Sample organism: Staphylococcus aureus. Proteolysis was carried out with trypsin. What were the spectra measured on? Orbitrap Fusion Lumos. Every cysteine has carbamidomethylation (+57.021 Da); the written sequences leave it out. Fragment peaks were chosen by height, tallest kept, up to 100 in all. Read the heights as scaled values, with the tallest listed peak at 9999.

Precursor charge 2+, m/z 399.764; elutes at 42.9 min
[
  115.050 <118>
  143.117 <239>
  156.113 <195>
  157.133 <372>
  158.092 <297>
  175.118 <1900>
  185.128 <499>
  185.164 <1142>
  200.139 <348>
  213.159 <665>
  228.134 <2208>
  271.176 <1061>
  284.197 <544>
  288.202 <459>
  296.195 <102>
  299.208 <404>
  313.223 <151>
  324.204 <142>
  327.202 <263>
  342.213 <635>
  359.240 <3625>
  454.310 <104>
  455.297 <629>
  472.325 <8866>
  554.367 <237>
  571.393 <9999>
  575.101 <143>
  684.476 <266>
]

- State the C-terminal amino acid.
  Residue: arginine (R).

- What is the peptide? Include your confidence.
  GGIVLAIR (confidence 99%)

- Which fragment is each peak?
    571.393 y5
  472.325 y4
  359.240 y3
  228.134 b3
  175.118 y1
  185.164 IV-CO internal
  271.176 y2-NH3
  213.159 IV internal
  342.213 y3-NH3
  455.297 y4-NH3
  284.197 VLA internal
  185.128 LA internal
  288.202 y2
  299.208 a4
  157.133 LA-CO internal
  200.139 a3
  158.092 y1-NH3
  684.476 y6
  327.202 b4
  554.367 y5-NH3
  115.050 b2

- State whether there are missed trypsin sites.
  It has none.

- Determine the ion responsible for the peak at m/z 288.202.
  Peak m/z 288.202 -> y2: the last 2 residues (IR), charge 1+.

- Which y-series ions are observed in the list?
  y1, y2, y3, y4, y5 and y6.